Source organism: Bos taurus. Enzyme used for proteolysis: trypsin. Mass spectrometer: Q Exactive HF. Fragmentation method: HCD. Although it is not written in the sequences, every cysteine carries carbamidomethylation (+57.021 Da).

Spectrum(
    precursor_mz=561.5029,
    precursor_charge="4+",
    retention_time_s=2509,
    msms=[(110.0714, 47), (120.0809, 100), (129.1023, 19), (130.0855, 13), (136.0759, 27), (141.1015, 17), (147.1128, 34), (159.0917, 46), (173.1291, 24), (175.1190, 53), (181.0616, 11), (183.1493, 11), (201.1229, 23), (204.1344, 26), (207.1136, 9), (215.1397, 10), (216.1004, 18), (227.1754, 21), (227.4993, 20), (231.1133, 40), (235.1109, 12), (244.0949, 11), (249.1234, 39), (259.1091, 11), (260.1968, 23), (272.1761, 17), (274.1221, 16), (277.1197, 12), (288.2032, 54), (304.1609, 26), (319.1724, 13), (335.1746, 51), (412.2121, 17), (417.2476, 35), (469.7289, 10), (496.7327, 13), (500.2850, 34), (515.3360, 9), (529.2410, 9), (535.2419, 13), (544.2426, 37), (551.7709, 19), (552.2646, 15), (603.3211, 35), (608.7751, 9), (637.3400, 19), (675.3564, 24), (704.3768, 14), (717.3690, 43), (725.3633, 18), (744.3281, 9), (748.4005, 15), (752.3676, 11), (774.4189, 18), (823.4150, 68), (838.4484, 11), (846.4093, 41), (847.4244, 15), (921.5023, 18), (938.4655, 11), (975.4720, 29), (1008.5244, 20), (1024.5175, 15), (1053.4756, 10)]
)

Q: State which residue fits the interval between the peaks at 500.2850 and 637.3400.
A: That is a gap of 137.0550, so it matches histidine (H) (residue mass 137.0589).

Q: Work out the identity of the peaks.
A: 175.12 y1 +R; 288.20 y2 +L; 500.29 y4 +PD; 637.34 y5 +H; 319.17 y5++; 752.37 y6 +D; 469.73 y7++ +W; 1053.48 y8 +D; 608.78 y9++ +Y; 216.10 b2 +SQ; 744.33 b6; 529.24 internal-QERD; 110.07 H immonium; 136.08 Y immonium; 159.09 W immonium

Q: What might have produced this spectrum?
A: SQQERDPWYDWDHPDLR (confident)